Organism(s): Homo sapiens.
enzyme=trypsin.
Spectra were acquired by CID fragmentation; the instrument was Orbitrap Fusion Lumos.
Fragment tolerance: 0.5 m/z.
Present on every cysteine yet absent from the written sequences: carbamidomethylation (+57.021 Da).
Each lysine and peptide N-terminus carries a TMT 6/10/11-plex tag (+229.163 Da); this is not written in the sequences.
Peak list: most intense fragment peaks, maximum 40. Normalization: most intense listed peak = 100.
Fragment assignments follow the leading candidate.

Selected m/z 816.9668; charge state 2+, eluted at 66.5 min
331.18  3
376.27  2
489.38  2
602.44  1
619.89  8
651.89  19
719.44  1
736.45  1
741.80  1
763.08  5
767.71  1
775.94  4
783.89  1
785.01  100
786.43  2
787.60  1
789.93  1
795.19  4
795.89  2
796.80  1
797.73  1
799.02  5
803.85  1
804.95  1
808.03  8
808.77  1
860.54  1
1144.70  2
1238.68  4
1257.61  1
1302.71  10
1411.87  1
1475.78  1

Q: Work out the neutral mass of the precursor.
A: Neutral mass = 2 × (m/z − 1.00728) = 1631.919 Da.

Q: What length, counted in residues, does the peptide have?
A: The peptide is 10 residues long.

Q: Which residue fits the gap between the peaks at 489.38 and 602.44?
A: The match is leucine or isoleucine (L/I): gap 113.06, residue mass 113.08.

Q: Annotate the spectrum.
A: 331.18 -> b1, 376.27 -> y1, 489.38 -> y2, 602.44 -> y3, 651.89 -> y9^2, 808.03 -> precursor-18^2, 1144.70 -> b8, 1302.71 -> y9

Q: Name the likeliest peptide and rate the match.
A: TPPTM[+15.9949]EEILK (0.99)

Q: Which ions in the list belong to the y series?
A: y1, y2, y3 and y9.

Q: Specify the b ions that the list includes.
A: b1 and b8.